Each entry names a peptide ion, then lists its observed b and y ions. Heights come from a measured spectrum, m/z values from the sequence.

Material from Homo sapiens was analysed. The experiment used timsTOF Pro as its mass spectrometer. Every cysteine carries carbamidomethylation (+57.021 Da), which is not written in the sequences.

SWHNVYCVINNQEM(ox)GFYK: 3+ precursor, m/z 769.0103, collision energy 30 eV
310.176 <999> "y2"
395.676 <514> "y6^2"
411.178 <250> "b3"
457.245 <241> "y3"
459.705 <379> "y7^2"
474.195 <488> "b7^2"
514.266 <331> "y4"
516.726 <389> "y8^2"
523.729 <556> "b8^2"
525.220 <267> "b4"
573.748 <199> "y9^2"
580.271 <318> "b9^2"
624.289 <296> "b5"
630.290 <469> "y10^2"
637.293 <180> "b10^2"
661.301 <218> "y5"
694.314 <247> "b11^2"
758.344 <408> "b12^2"
759.839 <222> "y12^2"
787.352 <250> "b6"
790.344 <357> "y6"
822.865 <357> "b13^2"
896.383 <225> "b14^2"
918.403 <305> "y7"
924.893 <270> "b15^2"
947.383 <209> "b7"
998.427 <241> "b16^2"
1016.456 <132> "y16^2"
1032.446 <267> "y8"
1046.451 <328> "b8"
1079.959 <649> "b17^2"
1146.488 <260> "y9"
1159.535 <257> "b9"
1273.578 <29> "b10"

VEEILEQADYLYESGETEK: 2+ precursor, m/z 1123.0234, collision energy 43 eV
229.118 <534> "b2"
276.155 <816> "y2"
358.161 <442> "b3"
377.203 <435> "y3"
471.245 <900> "b4"
506.246 <526> "y4"
563.267 <816> "y5"
584.329 <389> "b5"
650.299 <671> "y6"
713.372 <640> "b6"
779.342 <915> "y7"
841.430 <747> "b7"
912.467 <557> "b8"
942.405 <366> "y8"
1027.494 <297> "b9"
1055.489 <397> "y9"
1190.558 <778> "b10"
1218.552 <579> "y10"
1303.642 <313> "b11"
1333.579 <572> "y11"
1404.617 <839> "y12"
1466.705 <999> "b12"
1532.675 <435> "y13"

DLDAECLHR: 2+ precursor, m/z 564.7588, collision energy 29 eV
229.118 <943> "b2"
312.178 <762> "y2"
344.145 <531> "b3"
415.182 <724> "b4"
425.262 <999> "y3"
544.225 <237> "b5"
585.293 <287> "y4"
704.256 <75> "b6"
714.335 <930> "y5"
785.372 <437> "y6"
817.340 <287> "b7"
900.399 <874> "y7"
954.399 <412> "b8"

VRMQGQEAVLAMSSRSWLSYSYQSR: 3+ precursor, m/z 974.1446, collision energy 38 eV
640.305 <704> "y5"
700.356 <435> "b6"
701.352 <403> "b13^2"
890.400 <512> "y7"
1003.484 <999> "y8"
1059.533 <659> "b19^2"
1111.039 <602> "y19^2"
1203.579 <442> "y21^2"
1267.608 <359> "y22^2"

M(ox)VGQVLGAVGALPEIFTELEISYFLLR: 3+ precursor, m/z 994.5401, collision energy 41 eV
548.355 <893> "y4"
711.419 <223> "y5"
798.451 <861> "y6"
871.471 <670> "b9"
928.492 <999> "b10"
999.529 <457> "b11"
1040.578 <489> "y8"
1112.613 <755> "b12"
1282.704 <468> "y10"

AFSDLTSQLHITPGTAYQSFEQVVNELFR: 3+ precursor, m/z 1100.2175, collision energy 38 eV
322.187 <539> "y2"
421.172 <331> "b4"
435.271 <623> "y3"
534.256 <396> "b5"
564.314 <649> "y4"
678.357 <487> "y5"
777.425 <448> "y6"
820.918 <856> "b16^2"
829.912 <246> "y13^2"
865.431 <506> "y14^2"
876.494 <681> "y7"
902.449 <999> "b17^2"
963.478 <564> "b9"
1004.552 <78> "y8"
1043.516 <551> "y18^2"
1083.529 <551> "b20^2"
1100.537 <272> "b10"
1133.595 <344> "y9"
1148.050 <863> "b21^2"
1367.695 <454> "y11"
1640.828 <246> "b16"

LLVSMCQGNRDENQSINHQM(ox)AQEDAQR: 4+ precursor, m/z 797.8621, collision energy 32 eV
227.175 <934> "b2"
326.244 <999> "b3"
374.215 <912> "y3"
489.242 <355> "y4"
618.284 <232> "y5"
672.292 <232> "y11^2"
759.345 <659> "b13^2"
772.350 <420> "y13^2"
817.380 <224> "y7"
889.427 <326> "b8"
957.922 <166> "y16^2"
964.415 <362> "y8"
1015.435 <970> "y17^2"
1048.984 <550> "b18^2"

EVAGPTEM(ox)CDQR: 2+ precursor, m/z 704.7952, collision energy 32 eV
300.155 <949> "b3"
357.177 <466> "b4"
854.313 <999> "y6"
1052.414 <508> "y8"
1109.435 <383> "y9"
1180.472 <325> "y10"